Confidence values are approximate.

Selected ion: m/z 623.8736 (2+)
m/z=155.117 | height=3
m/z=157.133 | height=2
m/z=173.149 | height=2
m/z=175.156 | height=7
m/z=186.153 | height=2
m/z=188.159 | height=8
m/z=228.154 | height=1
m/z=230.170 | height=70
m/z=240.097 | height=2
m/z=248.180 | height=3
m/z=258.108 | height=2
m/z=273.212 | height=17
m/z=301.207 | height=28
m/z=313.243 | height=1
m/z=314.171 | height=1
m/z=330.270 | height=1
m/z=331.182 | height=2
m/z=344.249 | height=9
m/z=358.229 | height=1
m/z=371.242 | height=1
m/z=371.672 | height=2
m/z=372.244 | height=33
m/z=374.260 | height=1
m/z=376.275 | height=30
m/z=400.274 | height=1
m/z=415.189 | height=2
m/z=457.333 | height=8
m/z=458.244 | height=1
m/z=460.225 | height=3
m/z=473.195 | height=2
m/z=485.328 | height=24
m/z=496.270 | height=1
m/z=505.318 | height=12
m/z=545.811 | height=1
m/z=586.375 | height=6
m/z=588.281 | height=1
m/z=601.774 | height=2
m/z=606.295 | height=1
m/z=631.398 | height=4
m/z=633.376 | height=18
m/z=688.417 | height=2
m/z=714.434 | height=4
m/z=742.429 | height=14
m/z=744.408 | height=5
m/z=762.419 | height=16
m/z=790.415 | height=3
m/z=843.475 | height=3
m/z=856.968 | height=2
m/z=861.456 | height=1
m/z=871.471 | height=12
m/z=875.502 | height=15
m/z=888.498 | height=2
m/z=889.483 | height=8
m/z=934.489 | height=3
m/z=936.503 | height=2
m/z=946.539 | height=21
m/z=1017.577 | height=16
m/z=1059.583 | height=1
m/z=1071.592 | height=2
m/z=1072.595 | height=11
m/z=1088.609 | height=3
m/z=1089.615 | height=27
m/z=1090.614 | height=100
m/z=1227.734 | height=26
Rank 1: [+229.1629]-AALEQEK[+229.1629]
Certainty: 99%
PTMs: a TMT 6/10/11-plex tag on the N-terminus and a TMT 6/10/11-plex tag on K7
Elemental formula: C49[13C]8H97N11[15N]2O17
Theoretical neutral mass: 1245.7334 Da
Precursor error: -0.6 ppm
Share of listed intensity explained: 56%
Bond coverage: 6 of 6
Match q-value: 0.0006
Protein match: Early endosome antigen 1 (Eea1, Q8BL66)
Residues whose order the peaks leave open: none
Peak identities:
m/z=155.117 | height=3 | annotation=unknown
m/z=157.133 | height=2 | annotation=unknown
m/z=173.149 | height=2 | annotation=unknown
m/z=175.156 | height=7 | annotation=unknown
m/z=186.153 | height=2 | annotation=unknown
m/z=188.159 | height=8 | annotation=unknown
m/z=228.154 | height=1 | annotation=unknown
m/z=230.170 | height=70 | annotation=whole tag
m/z=240.097 | height=2 | annotation=internal EQ-H2O
m/z=248.180 | height=3 | annotation=unknown
m/z=258.108 | height=2 | annotation=internal EQ
m/z=273.212 | height=17 | annotation=a_1
m/z=301.207 | height=28 | annotation=b_1
m/z=313.243 | height=1 | annotation=unknown
m/z=314.171 | height=1 | annotation=internal ALE
m/z=330.270 | height=1 | annotation=unknown
m/z=331.182 | height=2 | annotation=unknown
m/z=344.249 | height=9 | annotation=a_2
m/z=358.229 | height=1 | annotation=unknown
m/z=371.242 | height=1 | annotation=unknown
m/z=371.672 | height=2 | annotation=unknown
m/z=372.244 | height=33 | annotation=b_2
m/z=374.260 | height=1 | annotation=unknown
m/z=376.275 | height=30 | annotation=y_1
m/z=400.274 | height=1 | annotation=unknown
m/z=415.189 | height=2 | annotation=unknown
m/z=457.333 | height=8 | annotation=a_3
m/z=458.244 | height=1 | annotation=unknown
m/z=460.225 | height=3 | annotation=unknown
m/z=473.195 | height=2 | annotation=unknown
m/z=485.328 | height=24 | annotation=b_3
m/z=496.270 | height=1 | annotation=unknown
m/z=505.318 | height=12 | annotation=y_2
m/z=545.811 | height=1 | annotation=unknown
m/z=586.375 | height=6 | annotation=unknown
m/z=588.281 | height=1 | annotation=unknown
m/z=601.774 | height=2 | annotation=unknown
m/z=606.295 | height=1 | annotation=unknown
m/z=631.398 | height=4 | annotation=unknown
m/z=633.376 | height=18 | annotation=y_3
m/z=688.417 | height=2 | annotation=unknown
m/z=714.434 | height=4 | annotation=a_5
m/z=742.429 | height=14 | annotation=b_5
m/z=744.408 | height=5 | annotation=y_4-H2O
m/z=762.419 | height=16 | annotation=y_4
m/z=790.415 | height=3 | annotation=unknown
m/z=843.475 | height=3 | annotation=a_6
m/z=856.968 | height=2 | annotation=unknown
m/z=861.456 | height=1 | annotation=unknown
m/z=871.471 | height=12 | annotation=b_6
m/z=875.502 | height=15 | annotation=y_5
m/z=888.498 | height=2 | annotation=unknown
m/z=889.483 | height=8 | annotation=unknown
m/z=934.489 | height=3 | annotation=unknown
m/z=936.503 | height=2 | annotation=unknown
m/z=946.539 | height=21 | annotation=y_6
m/z=1017.577 | height=16 | annotation=unknown
m/z=1059.583 | height=1 | annotation=unknown
m/z=1071.592 | height=2 | annotation=unknown
m/z=1072.595 | height=11 | annotation=unknown
m/z=1088.609 | height=3 | annotation=unknown
m/z=1089.615 | height=27 | annotation=unknown
m/z=1090.614 | height=100 | annotation=unknown
m/z=1227.734 | height=26 | annotation=unknown

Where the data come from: The sample comes from Mus musculus. Recorded for this sample: strain: C57BL/6J; genotype: wild type. Protein digestion was performed with trypsin. Spectra were acquired on Orbitrap Fusion Lumos.